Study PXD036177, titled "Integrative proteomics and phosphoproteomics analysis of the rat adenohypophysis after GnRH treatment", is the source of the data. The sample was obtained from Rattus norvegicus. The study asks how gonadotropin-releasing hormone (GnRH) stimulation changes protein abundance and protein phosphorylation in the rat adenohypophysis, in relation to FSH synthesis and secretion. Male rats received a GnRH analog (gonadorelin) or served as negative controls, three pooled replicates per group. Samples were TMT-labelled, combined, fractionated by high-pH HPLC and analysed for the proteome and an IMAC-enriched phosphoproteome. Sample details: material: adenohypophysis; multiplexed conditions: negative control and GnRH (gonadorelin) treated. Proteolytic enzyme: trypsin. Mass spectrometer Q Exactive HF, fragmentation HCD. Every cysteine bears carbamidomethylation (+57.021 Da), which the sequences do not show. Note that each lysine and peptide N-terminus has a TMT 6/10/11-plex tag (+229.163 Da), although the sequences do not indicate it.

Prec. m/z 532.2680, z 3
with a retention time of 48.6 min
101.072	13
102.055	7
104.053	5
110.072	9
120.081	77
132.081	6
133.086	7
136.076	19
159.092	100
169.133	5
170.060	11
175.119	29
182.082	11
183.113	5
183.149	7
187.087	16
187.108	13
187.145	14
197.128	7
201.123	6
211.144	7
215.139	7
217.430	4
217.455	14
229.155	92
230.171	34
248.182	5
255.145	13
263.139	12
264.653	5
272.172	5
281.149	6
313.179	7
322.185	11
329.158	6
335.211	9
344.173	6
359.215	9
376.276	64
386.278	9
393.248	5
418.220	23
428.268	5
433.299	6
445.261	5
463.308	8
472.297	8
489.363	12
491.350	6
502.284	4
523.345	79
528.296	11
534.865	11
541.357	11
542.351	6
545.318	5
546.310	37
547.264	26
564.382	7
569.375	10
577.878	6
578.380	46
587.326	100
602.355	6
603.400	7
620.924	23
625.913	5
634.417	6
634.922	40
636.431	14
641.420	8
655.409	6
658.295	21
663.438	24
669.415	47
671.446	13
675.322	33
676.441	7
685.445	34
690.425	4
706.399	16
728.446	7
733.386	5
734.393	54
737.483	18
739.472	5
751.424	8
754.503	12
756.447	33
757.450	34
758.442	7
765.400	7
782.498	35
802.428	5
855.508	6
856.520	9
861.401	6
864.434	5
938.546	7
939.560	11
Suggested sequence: ELDFWQEGWR (confident)
Mods: only the fixed ones
Calculated mass: 1593.7779 Da
Intensity explained: 33%
Bonds covered: 8 of 9
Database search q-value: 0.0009
Protein match: Presequence protease, mitochondrial (Pitrm1, A0A0G2K6D5)
Location: 173-182
Protein's organism: Rattus norvegicus
Measured neutral mass: 1593.782 Da
Fragment annotation: 101.072 is imm. Q | 102.055 is imm. E | 120.081 is imm. F | 159.092 is imm. W | 175.119 is y1 | 230.171 is tag ion | 329.158 is y5-H2O 2+ | 344.173 is y2-NH3 | 359.215 is b1 | 418.220 is y3 | 472.297 is b2 | 547.264 is y4 | 587.326 is b3 | 658.295 is y5-NH3 | 675.322 is y5 | 706.399 is a4 | 734.393 is b4 | 861.401 is y6